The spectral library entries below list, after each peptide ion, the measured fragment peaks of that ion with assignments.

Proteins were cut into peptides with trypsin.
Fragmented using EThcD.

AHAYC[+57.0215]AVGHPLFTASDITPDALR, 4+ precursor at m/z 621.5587
178.317	100	?
178.324	9	?
286.163	25	y5++
336.687	10	y6++
468.103	8	?
471.273	11	?
550.060	22	?
561.259	6	?
571.319	66	y5
578.533	7	?
587.328	7	?
597.398	7	?
597.793	10	c11++
604.622	32	b17+++
613.550	7	?
615.319	7	?
615.990	9	?
617.057	16	precursor-H2O++++
617.305	17	precursor-NH3++++
617.556	18	precursor-NH3++++ isotope
623.629	7	?
632.300	6	?
638.305	79	b18+++
646.335	8	?
655.412	9	?
671.330	14	c12++
672.367	34	y6
692.392	8	?
706.403	6	?
721.849	9	c13++
733.077	21	?
748.857	7	b14++
772.128	11	?
773.431	14	?
773.934	15	?
776.133	6	?
776.385	37	?
776.635	54	?
777.438	19	?
777.688	12	?
777.939	22	?
782.717	6	?
785.449	9	y7
792.120	6	?
799.725	17	?
800.884	10	c15++
804.710	10	?
847.385	13	c8
849.888	26	b16++
858.402	7	c16++
878.826	8	?
883.935	9	?
889.948	6	?
891.837	6	?
892.483	6	?
906.428	19	b17++
912.447	6	?
914.942	15	c17++
919.002	7	?
922.978	7	?
923.469	9	?
923.985	8	?
931.482	14	?
932.501	14	?
932.995	20	z18++
940.981	6	?
941.478	8	?
956.953	19	b18++
968.486	7	?
983.885	11	?
991.000	9	?
1013.990	14	c19++
1014.494	24	c19++ isotope
1015.564	6	?
1029.518	6	?
1031.243	13	?
1035.178	19	?
1042.523	6	z10
1049.101	7	?
1084.605	10	?
1102.550	6	y20++
1107.029	6	c21++
1107.523	11	c21++ isotope
1131.057	10	?
1142.061	11	?
1143.577	8	z11
1163.566	44	c22++
1290.642	10	z12
1730.414	7	?
1969.432	12	?
Assignment confidence: confident, 99%